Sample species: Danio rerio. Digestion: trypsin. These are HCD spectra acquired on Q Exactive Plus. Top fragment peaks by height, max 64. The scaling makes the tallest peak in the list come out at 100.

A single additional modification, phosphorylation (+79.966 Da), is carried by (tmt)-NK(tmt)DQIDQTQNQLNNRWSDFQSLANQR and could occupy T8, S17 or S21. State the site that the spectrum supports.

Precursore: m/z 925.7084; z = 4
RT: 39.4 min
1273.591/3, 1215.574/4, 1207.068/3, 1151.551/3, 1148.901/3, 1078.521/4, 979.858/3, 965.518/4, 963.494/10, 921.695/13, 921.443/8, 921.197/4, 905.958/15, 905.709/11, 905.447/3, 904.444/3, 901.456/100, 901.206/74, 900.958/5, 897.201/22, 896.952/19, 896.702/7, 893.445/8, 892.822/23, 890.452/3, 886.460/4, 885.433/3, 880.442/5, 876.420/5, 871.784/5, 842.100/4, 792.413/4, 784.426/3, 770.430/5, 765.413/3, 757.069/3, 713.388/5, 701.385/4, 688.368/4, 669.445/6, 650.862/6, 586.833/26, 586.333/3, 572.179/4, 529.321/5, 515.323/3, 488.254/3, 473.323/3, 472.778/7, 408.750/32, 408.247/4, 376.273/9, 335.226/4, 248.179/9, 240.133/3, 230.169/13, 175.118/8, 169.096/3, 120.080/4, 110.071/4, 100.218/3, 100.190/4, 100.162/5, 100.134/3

Fits S17, not S21: y6 at 688.368, y8 at 963.494 and y9 at 1078.521. The site that agrees with b8++ at 701.385, b9++ at 765.413 and b11++ at 886.460 is S17 and not T8. The peptide is (tmt)-NK(tmt)DQIDQTQNQLNNRWS(ph)DFQSLANQR; the site is S17.

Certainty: secure, 98%
Assigned peaks: y1 at 175.118 | y4 at 488.254 | y6 at 688.368 | y8 at 963.494 | y9 at 1078.521 | b3++ at 408.750 | b4++ at 472.778 | b5++ at 529.321 | b6++ at 586.833 | b7++ at 650.862 | b8++ at 701.385 | b9++ at 765.413 | b11++ at 886.460 | b15+++ at 757.069 | y19-H3PO4++ at 1151.551 | y20-H3PO4++ at 1215.574 | prec-H3PO4++++ at 901.206 | prec-H2O++++ at 921.197 | prec-NH3++++ at 921.443 | Imm-F at 120.080 | cleaved tag at 230.169 | prec-H3PO4++++ 13C at 901.456 | prec-NH3++++ 13C at 921.695